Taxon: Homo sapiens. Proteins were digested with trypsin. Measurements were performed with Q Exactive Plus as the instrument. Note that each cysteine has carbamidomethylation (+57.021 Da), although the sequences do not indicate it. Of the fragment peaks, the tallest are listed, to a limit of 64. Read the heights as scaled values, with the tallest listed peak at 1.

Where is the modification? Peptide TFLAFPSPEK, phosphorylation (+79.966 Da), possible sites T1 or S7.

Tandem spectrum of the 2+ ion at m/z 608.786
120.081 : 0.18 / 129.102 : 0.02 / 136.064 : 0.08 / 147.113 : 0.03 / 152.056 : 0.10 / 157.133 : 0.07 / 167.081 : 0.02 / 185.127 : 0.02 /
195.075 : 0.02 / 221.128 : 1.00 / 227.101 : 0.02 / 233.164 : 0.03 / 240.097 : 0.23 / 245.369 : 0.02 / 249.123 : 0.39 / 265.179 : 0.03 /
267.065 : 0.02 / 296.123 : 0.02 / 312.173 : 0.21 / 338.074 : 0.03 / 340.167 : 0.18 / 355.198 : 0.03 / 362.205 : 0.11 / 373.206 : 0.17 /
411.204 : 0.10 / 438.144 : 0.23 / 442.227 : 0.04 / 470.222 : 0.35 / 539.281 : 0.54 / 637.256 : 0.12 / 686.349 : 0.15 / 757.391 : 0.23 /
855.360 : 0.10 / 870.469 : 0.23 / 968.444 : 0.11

Result: site S7, TFLAFPS(ph)PEK. It is S7, and not T1, that fits b2+ at 249.123, y5+ at 637.256 and y8+ at 968.444.

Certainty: high, 99%
Matched peaks: 147.113: y1+, 373.206: y3+, 637.256: y5+, 855.360: y7+, 968.444: y8+, 249.123: b2+, 362.205: b3+, 129.102: y1-H2O+, 355.198: y3-H2O+, 442.227: y4-H3PO4+, 539.281: y5-H3PO4+, 686.349: y6-H3PO4+, 757.391: y7-H3PO4+, 870.469: y8-H3PO4+, 221.128: a2+, 157.133: int. LA-CO, 185.127: int. LA, 227.101: int. PE, 120.081: imm(F)